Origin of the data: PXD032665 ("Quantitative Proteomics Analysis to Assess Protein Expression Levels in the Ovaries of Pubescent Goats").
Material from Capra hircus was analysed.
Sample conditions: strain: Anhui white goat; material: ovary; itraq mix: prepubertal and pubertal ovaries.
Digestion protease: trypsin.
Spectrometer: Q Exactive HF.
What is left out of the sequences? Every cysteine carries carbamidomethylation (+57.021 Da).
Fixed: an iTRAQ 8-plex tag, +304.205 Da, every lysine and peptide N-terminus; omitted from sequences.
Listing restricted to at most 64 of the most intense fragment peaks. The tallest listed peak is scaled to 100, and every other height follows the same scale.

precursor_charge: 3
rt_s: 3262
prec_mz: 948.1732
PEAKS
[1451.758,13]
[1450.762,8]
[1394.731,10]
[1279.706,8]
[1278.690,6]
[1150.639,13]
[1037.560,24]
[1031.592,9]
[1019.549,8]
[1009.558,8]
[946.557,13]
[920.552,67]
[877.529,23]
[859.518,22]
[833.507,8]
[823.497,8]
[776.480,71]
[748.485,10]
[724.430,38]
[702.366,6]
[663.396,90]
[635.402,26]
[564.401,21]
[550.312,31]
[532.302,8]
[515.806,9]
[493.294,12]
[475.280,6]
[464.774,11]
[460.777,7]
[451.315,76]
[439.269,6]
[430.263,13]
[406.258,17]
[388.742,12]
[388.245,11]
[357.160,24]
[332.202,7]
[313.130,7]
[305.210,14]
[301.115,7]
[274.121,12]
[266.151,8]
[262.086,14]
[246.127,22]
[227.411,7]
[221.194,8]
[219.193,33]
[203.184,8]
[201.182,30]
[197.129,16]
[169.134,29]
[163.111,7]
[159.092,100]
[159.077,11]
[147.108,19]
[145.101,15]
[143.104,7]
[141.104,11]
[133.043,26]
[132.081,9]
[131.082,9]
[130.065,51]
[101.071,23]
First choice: TSGLITCLQDGWSAQPVCIK
Confidence in the match: secure
Mods: only the fixed ones | Elemental formula: C110[13C]14H204N32[15N]2O37S2 | Monoisotopic mass: 2841.4978 Da | Precursor mass error: -0.0 ppm | Bonds covered: 15 of 19 | Source protein: Complement factor H (CFH, A0A452FF76) | Residues: 486-505 | Precursor neutral mass: 2841.498 Da | Order taken from the database: D10-G11, W12-Q15
Explained peaks: 101.07 imm. Q | 131.08 SA-CO internal | 133.04 imm. C(cam) | 159.08 SA internal | 159.09 imm. W | 169.13 PV-CO internal | 197.13 PV internal | 246.13 CL-CO internal | 262.09 TC internal | 274.12 CL internal | 301.12 QDG internal | 305.21 intact tag | 357.16 PVC internal | 406.26 b1 | 451.32 y1 | 460.78 y5^2 | 475.28 b2-H2O | 493.29 b2 | 532.30 b3-H2O | 550.31 b3 | 564.40 y2 | 635.40 a4 | 663.40 b4 | 724.43 y3 | 748.49 a5 | 776.48 b5 | 823.50 y4 | 859.52 b6-H2O | 877.53 b6 | 920.55 y5 | 1009.56 a7 | 1019.55 b7-H2O | 1031.59 y6-NH3 | 1037.56 b7 | 1150.64 b8 | 1278.69 b9 | 1450.76 b11 | 1451.76 b11 M+1